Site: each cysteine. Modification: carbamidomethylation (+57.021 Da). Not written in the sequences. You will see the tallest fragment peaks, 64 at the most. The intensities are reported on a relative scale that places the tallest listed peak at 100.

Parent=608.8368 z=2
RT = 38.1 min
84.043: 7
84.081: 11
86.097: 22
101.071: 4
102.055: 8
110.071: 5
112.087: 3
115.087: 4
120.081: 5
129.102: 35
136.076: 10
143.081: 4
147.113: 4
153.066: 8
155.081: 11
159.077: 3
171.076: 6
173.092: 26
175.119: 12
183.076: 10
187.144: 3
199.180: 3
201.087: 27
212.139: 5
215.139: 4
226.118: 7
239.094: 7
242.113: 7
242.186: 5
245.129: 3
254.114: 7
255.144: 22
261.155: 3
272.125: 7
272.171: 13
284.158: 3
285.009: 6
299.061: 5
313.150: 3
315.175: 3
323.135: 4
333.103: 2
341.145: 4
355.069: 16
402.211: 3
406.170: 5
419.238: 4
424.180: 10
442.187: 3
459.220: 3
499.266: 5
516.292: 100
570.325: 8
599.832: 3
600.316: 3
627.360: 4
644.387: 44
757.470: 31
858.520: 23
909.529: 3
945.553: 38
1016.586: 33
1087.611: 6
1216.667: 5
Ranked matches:
* EAASTLKPFPR 99%
Mods: none; Calculated monoisotopic mass: 1215.6612 Da; Backbone bonds with an ion: 9 of 10; Protein's organism: Schistosoma mansoni; Stretches of unproven order: E1-A2
Fragment annotation:
175.119  y1
272.171  y2
419.238  y3
516.292  y4
644.387  y5
757.470  y6
858.520  y7
945.553  y8
1016.586  y9
201.087  b2
272.125  b3
255.144  y2-NH3
402.211  y3-NH3
499.266  y4-NH3
627.360  y5-NH3
183.076  b2-H2O
254.114  b3-H2O
341.145  b4-H2O
102.055  a1
173.092  a2
599.832  p-H2O²⁺
1216.667  p
115.087  AA-CO internal
143.081  AA internal
159.077  AS internal
187.144  TL-CO internal
215.139  TL internal
242.186  LK internal
245.129  PF internal
84.081  K-NH3 immonium
86.097  L/I immonium
112.087  R-NH3 immonium
120.081  F immonium

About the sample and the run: Sample origin: Schistosoma mansoni. Conditions of this sample: material: male posterior third (back end); time: adult, 45 days after mouse infection; sex: male. Proteins were cut into peptides with trypsin.